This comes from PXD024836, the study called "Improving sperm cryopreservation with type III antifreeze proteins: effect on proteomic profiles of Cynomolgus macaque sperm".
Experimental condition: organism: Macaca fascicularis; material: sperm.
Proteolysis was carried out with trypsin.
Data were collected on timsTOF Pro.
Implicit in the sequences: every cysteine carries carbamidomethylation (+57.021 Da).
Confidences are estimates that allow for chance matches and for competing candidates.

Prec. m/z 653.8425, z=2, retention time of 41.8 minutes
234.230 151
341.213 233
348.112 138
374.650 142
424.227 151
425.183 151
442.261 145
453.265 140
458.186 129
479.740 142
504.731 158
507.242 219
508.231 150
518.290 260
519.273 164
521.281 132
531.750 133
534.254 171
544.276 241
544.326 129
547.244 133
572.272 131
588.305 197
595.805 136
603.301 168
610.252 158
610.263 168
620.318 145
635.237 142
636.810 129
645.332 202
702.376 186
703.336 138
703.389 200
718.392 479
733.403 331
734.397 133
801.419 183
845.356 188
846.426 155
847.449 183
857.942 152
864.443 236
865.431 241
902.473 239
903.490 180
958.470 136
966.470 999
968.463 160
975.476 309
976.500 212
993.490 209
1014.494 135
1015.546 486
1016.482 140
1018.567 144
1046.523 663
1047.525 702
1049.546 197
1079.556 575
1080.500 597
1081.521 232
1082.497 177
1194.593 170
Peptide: NILTM[+15.9949]TVELEK (0.99)
Modified residues: oxidation on M5 | Formula: C56H99N13O20S | Share of listed intensity explained: 25% | Neutral mass: 1305.670 Da
Assignments: b3 at 341.21, b4 at 442.26, b5-NH3 at 572.27, y10-NH3++ at 588.31, precursor-NH3++ at 645.33, y6 at 718.39, y7 at 865.43, y8-CH4SO at 902.47, y8 at 966.47, b9-NH3 at 1014.49, y9 at 1079.56